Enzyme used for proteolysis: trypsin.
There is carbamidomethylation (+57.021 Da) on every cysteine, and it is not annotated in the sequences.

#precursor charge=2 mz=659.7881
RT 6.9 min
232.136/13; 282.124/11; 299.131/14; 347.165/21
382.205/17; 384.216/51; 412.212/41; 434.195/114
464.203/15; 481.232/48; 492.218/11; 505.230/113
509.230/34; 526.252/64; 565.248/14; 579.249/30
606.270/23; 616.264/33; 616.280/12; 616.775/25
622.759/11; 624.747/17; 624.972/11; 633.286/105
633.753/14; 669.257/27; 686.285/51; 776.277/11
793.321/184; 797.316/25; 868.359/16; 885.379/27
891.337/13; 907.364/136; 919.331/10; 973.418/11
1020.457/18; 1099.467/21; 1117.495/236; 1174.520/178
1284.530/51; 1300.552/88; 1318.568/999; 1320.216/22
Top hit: SGGPLNCQASDGR
Probability: 0.99
Calculated monoisotopic mass: 1317.5732 Da; Intensity explained: 85%; Cleavages seen: 11 of 12; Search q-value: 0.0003; Termini: one end was not made by the enzyme
Matched peaks: 232.136 y2, 299.131 b4, 347.165 y3, 382.205 GPLN internal, 412.212 b5, 434.195 y4, 505.230 y5, 509.230 b6-NH3, 526.252 b6, 579.249 y11-NH3^2, 616.264 y6-NH3, 616.280 y12^2, 633.286 y6, 669.257 b7-NH3, 686.285 b7, 776.277 y7-NH3, 793.321 y7, 797.316 b8-NH3, 868.359 b9-NH3, 885.379 b9, 907.364 y8, 1020.457 y9, 1099.467 y10-H2O, 1117.495 y10, 1174.520 y11, 1318.568 prec